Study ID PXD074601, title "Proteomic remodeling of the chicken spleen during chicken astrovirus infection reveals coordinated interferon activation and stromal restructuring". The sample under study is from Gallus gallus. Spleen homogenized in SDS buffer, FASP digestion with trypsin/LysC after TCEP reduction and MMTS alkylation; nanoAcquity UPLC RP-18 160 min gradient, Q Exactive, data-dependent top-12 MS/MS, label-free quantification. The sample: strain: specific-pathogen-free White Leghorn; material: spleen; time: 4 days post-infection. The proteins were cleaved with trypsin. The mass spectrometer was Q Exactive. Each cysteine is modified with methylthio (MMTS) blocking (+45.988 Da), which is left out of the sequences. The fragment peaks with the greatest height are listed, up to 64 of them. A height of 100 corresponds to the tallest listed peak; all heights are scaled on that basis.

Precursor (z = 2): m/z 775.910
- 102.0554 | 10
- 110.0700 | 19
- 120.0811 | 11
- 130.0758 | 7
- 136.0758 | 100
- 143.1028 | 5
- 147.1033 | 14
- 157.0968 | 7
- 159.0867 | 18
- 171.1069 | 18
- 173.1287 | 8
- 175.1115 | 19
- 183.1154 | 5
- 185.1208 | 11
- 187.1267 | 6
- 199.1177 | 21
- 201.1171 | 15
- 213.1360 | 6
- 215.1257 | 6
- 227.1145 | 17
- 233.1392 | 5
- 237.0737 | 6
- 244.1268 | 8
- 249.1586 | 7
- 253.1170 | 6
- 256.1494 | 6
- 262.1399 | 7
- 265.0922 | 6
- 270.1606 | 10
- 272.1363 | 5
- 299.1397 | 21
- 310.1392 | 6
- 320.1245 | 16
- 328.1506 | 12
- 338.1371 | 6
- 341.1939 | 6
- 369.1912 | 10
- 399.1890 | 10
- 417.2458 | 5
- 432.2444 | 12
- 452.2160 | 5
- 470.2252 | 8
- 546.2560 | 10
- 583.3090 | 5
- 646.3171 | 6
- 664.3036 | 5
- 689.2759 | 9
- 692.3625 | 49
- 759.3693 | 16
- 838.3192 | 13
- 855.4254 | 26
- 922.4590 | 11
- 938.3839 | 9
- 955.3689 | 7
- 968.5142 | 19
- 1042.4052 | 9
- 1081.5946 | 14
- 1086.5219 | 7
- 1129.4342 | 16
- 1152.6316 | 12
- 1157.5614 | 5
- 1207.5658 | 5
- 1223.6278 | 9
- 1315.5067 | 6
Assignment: TPEAALLYPYGLDK 0.99
PTMs: none
Chemical formula: C73H111N15O22
Cleavages seen: 8 of 13
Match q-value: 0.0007
Neutral mass: 1549.805 Da
Peak labels: 102.0554 E immonium; 136.0758 Y immonium; 244.1268 y2-H2O; 262.1399 y2; 310.1392 b3-H2O; 328.1506 b3; 399.1890 b4; 432.2444 y4; 452.2160 b5-H2O; 470.2252 b5; 546.2560 internal PYGLD; 583.3090 b6; 692.3625 y6; 855.4254 y7; 968.5142 y8; 1081.5946 y9; 1152.6316 y10